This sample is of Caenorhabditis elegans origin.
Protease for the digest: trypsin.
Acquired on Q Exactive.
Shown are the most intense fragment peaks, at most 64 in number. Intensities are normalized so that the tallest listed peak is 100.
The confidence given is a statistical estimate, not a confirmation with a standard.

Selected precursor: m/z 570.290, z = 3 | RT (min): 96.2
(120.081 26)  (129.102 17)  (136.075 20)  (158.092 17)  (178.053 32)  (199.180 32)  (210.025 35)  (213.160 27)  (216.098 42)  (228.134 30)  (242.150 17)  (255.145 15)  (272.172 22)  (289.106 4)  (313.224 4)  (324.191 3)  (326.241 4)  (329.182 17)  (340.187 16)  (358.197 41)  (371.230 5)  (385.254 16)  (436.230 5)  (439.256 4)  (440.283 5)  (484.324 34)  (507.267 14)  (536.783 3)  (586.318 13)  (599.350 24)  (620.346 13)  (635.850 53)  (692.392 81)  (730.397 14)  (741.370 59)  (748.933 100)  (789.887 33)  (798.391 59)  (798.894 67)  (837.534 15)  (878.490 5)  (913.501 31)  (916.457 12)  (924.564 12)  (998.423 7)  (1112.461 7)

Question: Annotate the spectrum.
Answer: y_2 (272.172); y_3 (385.254); y_4 (484.324); y_5 (599.350); y_12²⁺ (741.370); y_13²⁺ (798.391); b_2 (228.134); b_3 (329.182); y_1-NH3 (158.092); y_2-NH3 (255.145); y_13-NH3²⁺ (789.887); immonium F (120.081); immonium Y (136.075); y_13²⁺ isotope (798.894)

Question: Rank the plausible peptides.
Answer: INTYREFADDVLPR
Estimated confidence: 99%

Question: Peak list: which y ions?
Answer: y2, y3, y4, y5, y12 and y13.